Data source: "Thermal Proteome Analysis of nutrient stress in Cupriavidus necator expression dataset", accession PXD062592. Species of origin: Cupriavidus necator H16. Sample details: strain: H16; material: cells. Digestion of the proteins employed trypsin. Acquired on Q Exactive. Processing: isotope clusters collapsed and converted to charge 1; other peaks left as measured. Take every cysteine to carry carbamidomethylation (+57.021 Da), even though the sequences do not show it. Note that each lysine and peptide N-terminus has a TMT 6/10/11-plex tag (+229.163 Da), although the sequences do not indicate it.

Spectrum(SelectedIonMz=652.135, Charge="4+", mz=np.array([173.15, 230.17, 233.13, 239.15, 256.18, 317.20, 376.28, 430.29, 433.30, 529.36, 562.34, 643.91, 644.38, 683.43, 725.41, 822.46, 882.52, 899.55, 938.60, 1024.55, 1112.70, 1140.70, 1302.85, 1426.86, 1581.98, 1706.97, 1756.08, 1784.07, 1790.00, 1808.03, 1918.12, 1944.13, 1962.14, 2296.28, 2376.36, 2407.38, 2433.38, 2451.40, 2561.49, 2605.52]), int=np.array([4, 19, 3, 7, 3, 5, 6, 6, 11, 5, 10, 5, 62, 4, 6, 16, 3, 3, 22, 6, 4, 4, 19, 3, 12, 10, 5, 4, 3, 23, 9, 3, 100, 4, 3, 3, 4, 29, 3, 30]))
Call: SLVDVRPIKDTTPYEGK (confident, 99%)
Modified residues: only the fixed ones | Chemical formula: C109[13C]12H200N25[15N]3O34 | Bonds covered: 11 of 16 | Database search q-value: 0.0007 | Organism: Cupriavidus necator | Measured neutral mass: 2604.511 Da | Order taken from the database: V5-R6, P7-D10
Assigned peaks:
376.28	y(1)
433.30	y(2)
562.34	y(3)
725.41	y(4)
822.46	y(5)
1024.55	y(7)
1706.97	y(11)
1962.14	y(13)
317.20	b(1)
430.29	b(2)
529.36	b(3)
644.38	b(4)
899.55	b(6)
1581.98	b(10)
1784.07	b(12)
1944.13	y(13)-H2O
882.52	b(6)-NH3
1756.08	a(12)
2605.52	p
256.18	internal VR
683.43	internal PIKD
230.17	cleaved tag